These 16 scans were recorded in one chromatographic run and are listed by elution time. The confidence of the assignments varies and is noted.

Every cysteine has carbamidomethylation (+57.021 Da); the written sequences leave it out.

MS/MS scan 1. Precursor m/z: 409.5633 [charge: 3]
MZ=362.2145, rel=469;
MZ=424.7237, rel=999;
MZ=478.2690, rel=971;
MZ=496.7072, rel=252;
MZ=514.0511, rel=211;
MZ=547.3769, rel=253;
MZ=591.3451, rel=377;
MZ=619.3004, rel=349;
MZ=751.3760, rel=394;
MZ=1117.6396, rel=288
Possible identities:
* KIHPCLPSFK, 90%
Ion assignments: 362.2145 b3-NH3 | 424.7237 y7++ | 478.2690 y4 | 591.3451 y5 | 619.3004 b5-NH3 | 751.3760 y6

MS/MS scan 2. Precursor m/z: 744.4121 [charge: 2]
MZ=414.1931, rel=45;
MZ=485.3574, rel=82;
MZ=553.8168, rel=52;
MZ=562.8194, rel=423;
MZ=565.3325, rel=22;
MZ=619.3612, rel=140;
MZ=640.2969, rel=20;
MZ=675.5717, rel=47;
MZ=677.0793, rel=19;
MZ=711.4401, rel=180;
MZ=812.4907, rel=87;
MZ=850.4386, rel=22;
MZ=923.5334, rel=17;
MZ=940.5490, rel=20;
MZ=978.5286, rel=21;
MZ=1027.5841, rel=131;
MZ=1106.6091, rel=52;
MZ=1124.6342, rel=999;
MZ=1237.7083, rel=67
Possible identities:
* SYLPSQTPEPLKK, 99%
Ion assignments: 553.8168 y10-H2O++ | 562.8194 y10++ | 565.3325 int(PEPLK) | 619.3612 y11++ | 640.2969 int(PSQTPE) | 711.4401 y6 | 812.4907 y7 | 940.5490 y8 | 1027.5841 y9 | 1124.6342 y10 | 1237.7083 y11

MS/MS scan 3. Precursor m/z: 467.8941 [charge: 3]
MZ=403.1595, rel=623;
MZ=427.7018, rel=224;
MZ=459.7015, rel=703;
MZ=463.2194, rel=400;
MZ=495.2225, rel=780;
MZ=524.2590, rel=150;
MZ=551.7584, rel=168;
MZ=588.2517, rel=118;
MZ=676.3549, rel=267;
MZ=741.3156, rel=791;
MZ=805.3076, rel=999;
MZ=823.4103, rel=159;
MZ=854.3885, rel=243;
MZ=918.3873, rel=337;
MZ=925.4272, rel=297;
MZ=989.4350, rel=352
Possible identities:
* DALIALGCM[Oxidation]EHR, 90%
Ion assignments: 403.1595 y6++ | 427.7018 y7-CH4SO++ | 459.7015 y7++ | 463.2194 y8-CH4SO++ | 495.2225 y8++ | 524.2590 y4-CH4SO | 551.7584 y9++ | 588.2517 y4 | 741.3156 y6-CH4SO | 805.3076 y6 | 918.3873 y7 | 925.4272 y8-CH4SO | 989.4350 y8

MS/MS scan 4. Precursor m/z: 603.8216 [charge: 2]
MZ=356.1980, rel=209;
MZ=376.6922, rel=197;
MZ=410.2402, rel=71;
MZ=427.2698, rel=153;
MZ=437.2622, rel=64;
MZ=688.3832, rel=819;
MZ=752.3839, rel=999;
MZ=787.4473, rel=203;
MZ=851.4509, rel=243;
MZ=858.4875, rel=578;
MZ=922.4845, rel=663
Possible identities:
* GAGVAVPM[Oxidation]FSVR, 90%
Ion assignments: 356.1980 b5 | 376.6922 y6++ | 437.2622 b6-H2O | 688.3832 y6-CH4SO | 752.3839 y6 | 787.4473 y7-CH4SO | 851.4509 y7 | 858.4875 y8-CH4SO | 922.4845 y8

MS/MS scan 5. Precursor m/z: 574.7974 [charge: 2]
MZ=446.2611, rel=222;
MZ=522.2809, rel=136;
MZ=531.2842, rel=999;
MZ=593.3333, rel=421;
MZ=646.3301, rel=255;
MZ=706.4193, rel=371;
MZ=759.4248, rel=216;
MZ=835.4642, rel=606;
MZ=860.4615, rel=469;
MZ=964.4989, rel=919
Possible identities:
* SPEEIFDALK, 99%
Ion assignments: 446.2611 y4 | 522.2809 y9-H2O++ | 531.2842 y9++ | 593.3333 y5 | 706.4193 y6 | 835.4642 y7 | 964.4989 y8

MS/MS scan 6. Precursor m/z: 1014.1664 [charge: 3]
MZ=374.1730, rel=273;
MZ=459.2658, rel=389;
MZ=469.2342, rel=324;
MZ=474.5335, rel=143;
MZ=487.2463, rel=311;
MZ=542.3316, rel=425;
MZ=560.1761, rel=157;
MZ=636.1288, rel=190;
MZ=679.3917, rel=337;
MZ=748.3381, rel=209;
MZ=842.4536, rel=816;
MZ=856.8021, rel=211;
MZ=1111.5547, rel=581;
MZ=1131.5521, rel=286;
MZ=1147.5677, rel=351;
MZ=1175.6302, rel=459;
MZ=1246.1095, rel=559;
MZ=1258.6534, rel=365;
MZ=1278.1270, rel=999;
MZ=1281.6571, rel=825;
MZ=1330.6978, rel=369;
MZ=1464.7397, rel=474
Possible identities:
* ATSNICTAQALLANM[Oxidation]AAM[Oxidation]YAVYHGPAGLK, 90%
Ion assignments: 374.1730 b4 | 469.2342 b5-H2O | 487.2463 b5 | 542.3316 y6 | 679.3917 y7 | 748.3381 b7 | 842.4536 y8 | 1111.5547 y21++ | 1131.5521 b11 | 1175.6302 y11 | 1464.7397 y14

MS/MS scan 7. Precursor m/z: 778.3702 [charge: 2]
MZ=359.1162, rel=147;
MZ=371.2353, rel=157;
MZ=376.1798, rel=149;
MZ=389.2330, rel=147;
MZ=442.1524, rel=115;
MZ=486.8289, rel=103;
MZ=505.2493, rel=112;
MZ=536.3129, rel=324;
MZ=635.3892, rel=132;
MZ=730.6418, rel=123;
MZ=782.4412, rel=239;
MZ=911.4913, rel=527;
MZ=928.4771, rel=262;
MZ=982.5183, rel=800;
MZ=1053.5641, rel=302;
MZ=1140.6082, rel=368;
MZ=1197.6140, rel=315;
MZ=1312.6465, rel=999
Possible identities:
* NEDGSAAEFVFELK, 99%
Ion assignments: 359.1162 b3 | 371.2353 y3-H2O | 389.2330 y3 | 536.3129 y4 | 782.4412 y6 | 911.4913 y7 | 982.5183 y8 | 1053.5641 y9 | 1140.6082 y10 | 1197.6140 y11 | 1312.6465 y12

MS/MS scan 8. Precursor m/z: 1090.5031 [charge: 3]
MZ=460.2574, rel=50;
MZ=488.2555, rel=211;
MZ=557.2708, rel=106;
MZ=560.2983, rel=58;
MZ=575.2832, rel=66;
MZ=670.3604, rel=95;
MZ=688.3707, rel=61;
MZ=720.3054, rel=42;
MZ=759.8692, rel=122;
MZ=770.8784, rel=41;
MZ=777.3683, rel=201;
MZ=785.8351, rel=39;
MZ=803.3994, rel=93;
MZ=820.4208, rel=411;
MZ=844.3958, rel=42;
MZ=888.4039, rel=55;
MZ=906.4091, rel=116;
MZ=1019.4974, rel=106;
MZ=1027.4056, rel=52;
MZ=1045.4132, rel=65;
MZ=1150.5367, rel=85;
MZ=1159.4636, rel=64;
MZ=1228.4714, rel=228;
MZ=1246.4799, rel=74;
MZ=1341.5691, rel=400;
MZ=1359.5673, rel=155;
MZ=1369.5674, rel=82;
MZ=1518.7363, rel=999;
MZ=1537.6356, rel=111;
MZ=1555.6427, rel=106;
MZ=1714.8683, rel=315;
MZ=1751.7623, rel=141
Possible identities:
* LM[Oxidation]DYGFHGPTM[Oxidation]SWPVPGTLMIEPTESESK, 90%
Ion assignments: 759.8692 y14++ | 777.3683 y7 | 888.4039 y8-H2O | 906.4091 y8 | 1019.4974 y9 | 1150.5367 y10 | 1341.5691 a12 | 1369.5674 b12 | 1518.7363 y14 | 1537.6356 b13-H2O | 1555.6427 b13 | 1714.8683 y16 | 1751.7623 b15

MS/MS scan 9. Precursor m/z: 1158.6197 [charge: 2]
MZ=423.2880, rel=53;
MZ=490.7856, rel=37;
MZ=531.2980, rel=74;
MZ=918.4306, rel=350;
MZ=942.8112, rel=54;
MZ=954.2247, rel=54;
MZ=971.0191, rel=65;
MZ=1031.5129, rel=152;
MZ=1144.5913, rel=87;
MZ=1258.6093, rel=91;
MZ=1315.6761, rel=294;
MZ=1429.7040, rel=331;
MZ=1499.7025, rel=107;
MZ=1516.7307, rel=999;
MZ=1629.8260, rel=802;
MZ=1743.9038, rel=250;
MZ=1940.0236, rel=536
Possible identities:
* TLYPVLLSNGNLISQGDIEGGR, 90%
Ion assignments: 531.2980 y5 | 918.4306 y9 | 1031.5129 y10 | 1144.5913 y11 | 1315.6761 y13 | 1429.7040 y14 | 1499.7025 y15-NH3 | 1516.7307 y15 | 1629.8260 y16

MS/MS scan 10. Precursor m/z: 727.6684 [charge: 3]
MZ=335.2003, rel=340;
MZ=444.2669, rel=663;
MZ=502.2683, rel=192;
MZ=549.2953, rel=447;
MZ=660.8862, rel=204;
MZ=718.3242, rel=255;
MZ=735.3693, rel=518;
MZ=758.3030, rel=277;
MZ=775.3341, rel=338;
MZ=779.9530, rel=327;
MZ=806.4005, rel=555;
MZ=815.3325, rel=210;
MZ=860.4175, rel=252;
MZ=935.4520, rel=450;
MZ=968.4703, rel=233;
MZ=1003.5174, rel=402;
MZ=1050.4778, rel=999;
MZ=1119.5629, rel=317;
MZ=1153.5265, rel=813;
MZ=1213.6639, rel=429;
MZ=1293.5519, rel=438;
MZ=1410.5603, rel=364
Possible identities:
* LLM[Oxidation]DDNGLGWDEAWDVTSK, 90%
Ion assignments: 549.2953 y5 | 735.3693 y6 | 758.3030 b7-NH3 | 775.3341 b7 | 806.4005 y7 | 935.4520 y8 | 1050.4778 y9

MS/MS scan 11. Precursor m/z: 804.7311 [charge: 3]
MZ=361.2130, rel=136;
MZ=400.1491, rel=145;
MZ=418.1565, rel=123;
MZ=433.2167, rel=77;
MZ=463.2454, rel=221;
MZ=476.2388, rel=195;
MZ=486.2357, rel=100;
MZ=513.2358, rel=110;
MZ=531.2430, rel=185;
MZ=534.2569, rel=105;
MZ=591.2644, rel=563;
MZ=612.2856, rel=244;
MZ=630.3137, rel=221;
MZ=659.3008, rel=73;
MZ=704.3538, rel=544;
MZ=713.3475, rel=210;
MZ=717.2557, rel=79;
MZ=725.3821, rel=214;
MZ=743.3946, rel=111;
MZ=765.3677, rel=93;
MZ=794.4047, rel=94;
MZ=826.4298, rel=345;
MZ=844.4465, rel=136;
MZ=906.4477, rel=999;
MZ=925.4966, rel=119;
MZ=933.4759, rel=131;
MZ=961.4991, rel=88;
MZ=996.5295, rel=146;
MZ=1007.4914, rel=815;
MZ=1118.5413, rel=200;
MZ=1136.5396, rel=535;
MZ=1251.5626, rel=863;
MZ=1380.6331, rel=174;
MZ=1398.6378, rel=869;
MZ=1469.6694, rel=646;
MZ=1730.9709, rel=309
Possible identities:
* LVDSNTITVAFDETTTLDDVDK, 99%
Ion assignments: 361.2130 y3 | 418.1565 int(DSNT) | 476.2388 y4 | 591.2644 y5 | 630.3137 b6 | 704.3538 y6 | 725.3821 b7-H2O | 743.3946 b7 | 826.4298 b8-H2O | 844.4465 b8 | 906.4477 y8 | 925.4966 b9-H2O | 933.4759 y17-H2O++ | 996.5295 b10-H2O | 1007.4914 y9 | 1118.5413 y10-H2O | 1136.5396 y10 | 1251.5626 y11 | 1380.6331 y12-H2O | 1398.6378 y12 | 1469.6694 y13

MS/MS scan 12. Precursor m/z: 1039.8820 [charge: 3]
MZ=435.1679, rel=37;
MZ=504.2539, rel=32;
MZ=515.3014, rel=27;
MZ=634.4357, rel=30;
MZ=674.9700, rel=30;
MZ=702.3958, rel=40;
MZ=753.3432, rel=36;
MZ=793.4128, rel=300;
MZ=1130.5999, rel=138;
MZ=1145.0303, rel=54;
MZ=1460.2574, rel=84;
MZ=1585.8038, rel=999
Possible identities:
* VVM[Oxidation]ATDLLALTM[Oxidation]LKPPGEFGADIVVGSGQR, 60%
* something unlisted, 40%
Ion assignments: 504.2539 y5 | 702.3958 y7 | 793.4128 y16++ | 1460.2574 y28++ | 1585.8038 y16

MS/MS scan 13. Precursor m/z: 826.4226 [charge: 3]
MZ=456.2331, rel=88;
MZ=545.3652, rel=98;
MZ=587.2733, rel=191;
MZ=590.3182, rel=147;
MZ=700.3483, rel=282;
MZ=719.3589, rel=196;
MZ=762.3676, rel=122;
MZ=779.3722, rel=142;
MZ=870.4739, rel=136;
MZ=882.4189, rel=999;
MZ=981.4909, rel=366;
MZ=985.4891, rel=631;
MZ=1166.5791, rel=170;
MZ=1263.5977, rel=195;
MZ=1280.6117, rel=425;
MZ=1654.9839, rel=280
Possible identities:
* LGPGMMIAVDLVNGQVYENTEVK, 99%
Ion assignments: 456.2331 b5 | 587.2733 b6 | 590.3182 y5 | 700.3483 b7 | 719.3589 y6 | 870.4739 b9 | 882.4189 y7 | 981.4909 y8 | 985.4891 b10 | 1166.5791 y10 | 1263.5977 y11-NH3 | 1280.6117 y11

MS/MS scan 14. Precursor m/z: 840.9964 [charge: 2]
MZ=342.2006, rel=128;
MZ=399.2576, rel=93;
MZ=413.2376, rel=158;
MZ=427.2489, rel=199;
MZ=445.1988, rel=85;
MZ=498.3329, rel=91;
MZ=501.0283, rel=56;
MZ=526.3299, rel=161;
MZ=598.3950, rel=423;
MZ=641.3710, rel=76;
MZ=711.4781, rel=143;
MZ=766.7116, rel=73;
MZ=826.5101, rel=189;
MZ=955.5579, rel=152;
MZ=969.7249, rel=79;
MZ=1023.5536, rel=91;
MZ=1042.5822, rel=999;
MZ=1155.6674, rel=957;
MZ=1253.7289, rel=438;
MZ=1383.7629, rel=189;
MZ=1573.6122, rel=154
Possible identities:
* LALEVLSEDLPGILAK, 99%
Ion assignments: 427.2489 b4 | 498.3329 a5 | 526.3299 b5 | 598.3950 y6 | 711.4781 y7 | 826.5101 y8 | 955.5579 y9 | 1042.5822 y10 | 1155.6674 y11 | 1383.7629 y13

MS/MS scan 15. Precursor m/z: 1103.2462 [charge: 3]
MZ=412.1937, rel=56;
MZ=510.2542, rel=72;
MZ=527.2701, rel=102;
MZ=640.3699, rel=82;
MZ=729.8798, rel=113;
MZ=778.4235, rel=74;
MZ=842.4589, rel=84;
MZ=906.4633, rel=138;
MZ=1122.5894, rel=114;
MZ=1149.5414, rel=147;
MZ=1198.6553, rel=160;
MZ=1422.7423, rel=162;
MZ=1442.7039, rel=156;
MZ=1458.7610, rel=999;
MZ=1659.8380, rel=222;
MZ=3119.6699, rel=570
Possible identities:
* GNILELGPENASQVILSNPVLNEGALEELM[Oxidation]K, 60%
* something unlisted, 40%
Ion assignments: 510.2542 b5-NH3 | 640.3699 b6 | 729.8798 y13++ | 906.4633 y8 | 1149.5414 y10 | 1422.7423 b14 | 1458.7610 y13 | 1659.8380 y15 | 3119.6699 y29-NH3

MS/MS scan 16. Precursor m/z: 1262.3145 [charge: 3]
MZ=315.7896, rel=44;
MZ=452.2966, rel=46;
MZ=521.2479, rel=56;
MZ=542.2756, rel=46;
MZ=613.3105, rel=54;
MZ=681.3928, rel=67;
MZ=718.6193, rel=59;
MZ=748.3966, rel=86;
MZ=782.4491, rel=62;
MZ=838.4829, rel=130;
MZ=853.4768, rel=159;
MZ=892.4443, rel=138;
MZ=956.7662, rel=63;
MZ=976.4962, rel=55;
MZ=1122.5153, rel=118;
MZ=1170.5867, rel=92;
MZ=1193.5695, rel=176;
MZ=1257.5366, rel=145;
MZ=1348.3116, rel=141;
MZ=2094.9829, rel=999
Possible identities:
* TAPLGAISAAPWGSALILPISYTYIAM[Oxidation]M[Oxidation]GSGGLTDASK, 60%
* something unlisted, 40%
Ion assignments: 521.2479 y5 | 748.3966 y8 | 782.4491 b9 | 853.4768 b10 | 892.4443 y10 | 1122.5153 y12-CH4SO | 1257.5366 y13 | 2094.9829 y20

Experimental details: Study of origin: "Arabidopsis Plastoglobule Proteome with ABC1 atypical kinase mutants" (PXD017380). The sample was obtained from Arabidopsis thaliana. The study asks how loss of ABC1 atypical kinases changes the protein composition of chloroplast plastoglobules and thylakoids in Arabidopsis. Wild type and null mutants abc1k1, abc1k3 and abc1k6 were grown on soil, and plastoglobule and thylakoid proteins were separated on two gels (biological replicates). Each lane was cut into gel slices and analysed by label-free LC-MS/MS. The sample: strain: Col-0; time: 2.5 weeks growth; medium: soil, 16 hour photoperiod. Protease used: trypsin. Tandem mass spectra were obtained on Q Exactive.